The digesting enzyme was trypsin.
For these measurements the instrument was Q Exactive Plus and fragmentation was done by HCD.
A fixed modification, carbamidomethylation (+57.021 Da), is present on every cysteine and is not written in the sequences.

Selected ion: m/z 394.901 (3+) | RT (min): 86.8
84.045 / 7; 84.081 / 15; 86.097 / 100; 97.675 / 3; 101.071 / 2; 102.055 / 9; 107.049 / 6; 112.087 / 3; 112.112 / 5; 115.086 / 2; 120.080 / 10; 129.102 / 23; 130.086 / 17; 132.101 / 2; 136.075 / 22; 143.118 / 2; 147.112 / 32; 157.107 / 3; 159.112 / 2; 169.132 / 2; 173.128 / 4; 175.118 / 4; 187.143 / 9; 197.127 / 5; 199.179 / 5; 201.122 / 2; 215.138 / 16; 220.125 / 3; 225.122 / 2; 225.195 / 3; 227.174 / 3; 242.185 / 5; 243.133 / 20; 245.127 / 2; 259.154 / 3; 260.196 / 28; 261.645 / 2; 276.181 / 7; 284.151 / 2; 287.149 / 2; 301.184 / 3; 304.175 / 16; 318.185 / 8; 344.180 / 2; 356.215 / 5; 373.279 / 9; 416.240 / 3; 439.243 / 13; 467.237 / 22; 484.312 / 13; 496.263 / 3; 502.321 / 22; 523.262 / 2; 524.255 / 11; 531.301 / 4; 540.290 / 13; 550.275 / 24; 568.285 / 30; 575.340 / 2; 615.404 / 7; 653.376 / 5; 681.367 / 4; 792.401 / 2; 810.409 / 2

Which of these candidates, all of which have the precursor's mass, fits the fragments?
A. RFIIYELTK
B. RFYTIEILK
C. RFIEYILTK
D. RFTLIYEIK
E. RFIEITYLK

B, peptide RFYTIEILK. Matched b and y ion counts: 2 for A, 11 for B, 2 for C, 3 for D and 3 for E.

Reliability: very high, 99%
Fragment annotation: imm. E-H2O at 84.045, imm. K-NH3 at 84.081, imm. L/I at 86.097, imm. E at 102.055, imm. R-NH3 at 112.087, imm. F at 120.080, y1-H2O at 129.102, y1-NH3 at 130.086, imm. Y at 136.075, y1 at 147.112, y3++ at 187.143, int. TI-H2O at 197.127, int. IL-CO at 199.179, int. TI at 215.138, int. IE-H2O at 225.122, int. IL at 227.174, y2-H2O at 242.185, int. IE at 243.133, y2 at 260.196, a2 at 276.181, b2-NH3 at 287.149, b2 at 304.175, int. TIE at 344.180, int. IEI at 356.215, y3 at 373.279, a3 at 439.243, b3 at 467.237, y4-H2O at 484.312, y4 at 502.321, a4 at 540.290, b4-H2O at 550.275, b4 at 568.285, y5 at 615.404, a5 at 653.376, b5 at 681.367, b6-H2O at 792.401, b6 at 810.409